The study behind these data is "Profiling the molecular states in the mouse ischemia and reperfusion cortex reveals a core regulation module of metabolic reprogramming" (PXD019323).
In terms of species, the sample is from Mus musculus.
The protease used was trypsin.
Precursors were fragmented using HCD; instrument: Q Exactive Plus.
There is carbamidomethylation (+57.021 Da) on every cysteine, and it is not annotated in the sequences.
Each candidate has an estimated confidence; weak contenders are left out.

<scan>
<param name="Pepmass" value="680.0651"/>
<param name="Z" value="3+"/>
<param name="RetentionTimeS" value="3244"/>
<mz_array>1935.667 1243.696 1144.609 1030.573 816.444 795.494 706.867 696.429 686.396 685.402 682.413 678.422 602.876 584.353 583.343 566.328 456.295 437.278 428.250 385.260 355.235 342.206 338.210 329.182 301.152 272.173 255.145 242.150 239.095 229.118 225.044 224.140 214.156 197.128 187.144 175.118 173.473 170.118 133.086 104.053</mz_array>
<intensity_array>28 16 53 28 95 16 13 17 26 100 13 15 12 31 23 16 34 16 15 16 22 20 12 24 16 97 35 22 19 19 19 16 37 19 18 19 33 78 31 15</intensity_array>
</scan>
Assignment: QLIVELVVNK(hib)MTQALPR
Match probability: 0.90
Elemental formula: C91H160N24O26S
Calculated mass: 2037.1656 Da
Error: +3.8 ppm
Share of listed intensity explained: 74%
Backbone bonds with an ion: 14 of 16
Observed mass: 2037.173 Da
Explained peaks: {"y6": 685.402, "y2": 272.173, "y7": 816.444, "y9": 1144.609, "a2": 214.156, "y2-NH3": 255.145, "y4": 456.295, "y5": 584.353, "y8": 1030.573, "int NK(hib)": 329.182, "b5": 583.343, "b2": 242.150, "b3": 355.235, "int IVE": 342.206, "int VE": 229.118, "y1": 175.118, "b6": 696.429, "b5-NH3": 566.328, "int TQA": 301.152, "y10": 1243.696, "b7": 795.494, "b4-NH3": 437.278, "b2-H2O": 224.140, "y3": 385.260, "imm(M)": 104.053, "b6-H2O": 678.422, "int VNK(hib)": 428.250, "b3-NH3": 338.210, "b10-H2O²⁺": 602.876}